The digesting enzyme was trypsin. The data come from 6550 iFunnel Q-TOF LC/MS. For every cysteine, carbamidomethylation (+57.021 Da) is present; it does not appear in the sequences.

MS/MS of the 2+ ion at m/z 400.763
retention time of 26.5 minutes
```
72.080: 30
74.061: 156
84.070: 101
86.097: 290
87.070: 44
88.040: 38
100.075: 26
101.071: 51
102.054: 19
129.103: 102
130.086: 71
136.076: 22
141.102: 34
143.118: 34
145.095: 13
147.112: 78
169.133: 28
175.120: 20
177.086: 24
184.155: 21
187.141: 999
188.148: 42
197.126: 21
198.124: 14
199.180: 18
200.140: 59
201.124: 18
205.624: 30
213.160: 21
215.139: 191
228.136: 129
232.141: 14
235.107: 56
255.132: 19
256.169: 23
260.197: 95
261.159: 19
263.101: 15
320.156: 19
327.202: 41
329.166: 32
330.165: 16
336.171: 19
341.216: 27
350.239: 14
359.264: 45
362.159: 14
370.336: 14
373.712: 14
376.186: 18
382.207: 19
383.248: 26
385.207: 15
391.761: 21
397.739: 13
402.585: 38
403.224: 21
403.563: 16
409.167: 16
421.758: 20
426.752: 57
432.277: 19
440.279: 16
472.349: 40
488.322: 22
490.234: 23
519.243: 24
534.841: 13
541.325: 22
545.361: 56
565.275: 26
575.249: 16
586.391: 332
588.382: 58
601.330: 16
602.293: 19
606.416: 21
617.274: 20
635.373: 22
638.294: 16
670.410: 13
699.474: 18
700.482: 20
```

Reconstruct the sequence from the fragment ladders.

For precursor m/z 400.763 and charge 2+: neutral mass 799.511 Da.

y ions, from the C-terminus, starting at water plus a proton (19.018):
y1 147.112: +128.094 = K
y2 260.197: +113.085 = L/I
y3 359.264: +99.067 = V
y4 472.349: +113.085 = L/I
y5 586.391: +114.042 = N
y6 699.474: +113.083 = L/I
Between the last y ion and the whole peptide (MH+): 101.04 = T

b series, reading in from the N-terminus, initial value a proton (1.007):
b2 215.139: +214.132 = possibly L/I + T (order not shown)
b? 541.325: +326.186 = residues left unassigned
Last b ion to whole peptide (MH+, less water): 241.18 = possibly K + L/I (order not shown)

The peptide comes out as TLNIVLK, calculated mass 799.517 Da. These steps cannot tell L from I.

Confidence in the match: secure, 99%
Ions assigned: {"immonium V": 72.080, "a1": 74.061, "immonium L/I": 86.097, "y1-H2O": 129.103, "y1-NH3": 130.086, "y1": 147.112, "a2": 187.141, "b2-H2O": 197.126, "internal-LN-CO": 200.140, "internal-IV": 213.160, "b2": 215.139, "internal-LN": 228.136, "y2": 260.197, "internal-NIV": 327.202, "internal-LNI": 341.216, "y6^2+": 350.239, "y3": 359.264, "precursor-H2O^2+": 391.761, "y4": 472.349, "b5": 541.325, "y5": 586.391, "y6": 699.474}